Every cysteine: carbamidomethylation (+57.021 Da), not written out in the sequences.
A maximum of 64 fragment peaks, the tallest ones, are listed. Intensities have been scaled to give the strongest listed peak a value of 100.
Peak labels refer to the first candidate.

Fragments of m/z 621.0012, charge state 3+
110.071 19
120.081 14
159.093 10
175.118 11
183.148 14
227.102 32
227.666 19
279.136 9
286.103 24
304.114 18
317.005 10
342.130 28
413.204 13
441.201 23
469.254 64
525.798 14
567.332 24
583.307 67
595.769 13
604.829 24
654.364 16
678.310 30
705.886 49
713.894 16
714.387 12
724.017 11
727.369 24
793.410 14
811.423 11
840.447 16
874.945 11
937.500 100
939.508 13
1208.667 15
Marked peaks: 175.118 [y1 +R]; 567.332 [y5]; 727.369 [y6 +C]; 840.447 [y7 +L]; 937.500 [y8 +P]; 469.254 [y8 2+]; 525.798 [y9 2+ +L]; 1208.667 [y11 +AS]; 604.829 [y11 2+]; 654.364 [y12 2+ +V]; 583.307 [y16 3+]; 811.423 [b8]; 793.410 [b8-H2O]; 183.148 [a2]; 227.102 [internal-PE]; 342.130 [internal-PED]; 110.071 [imm. H]
First choice: IPEDVVASLPLCHAALR
Posterior probability: 99%
Not ruled out: none
Modified residues: only the fixed ones; Calculated monoisotopic mass: 1859.9928 Da; Intensity explained: 63%; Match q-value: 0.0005; Residues the ladder does not order: P2-V5, A7-S8, H13-L16

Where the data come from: The sample material stems from Homo sapiens. Recorded for this sample: material: colon biopsy tissue; clinical group: severe ulcerative colitis; treatment: none (no infliximab history). Peptides were generated by digestion with trypsin. Mass spectrometer: Orbitrap Exploris 480. Fragmentation method: HCD.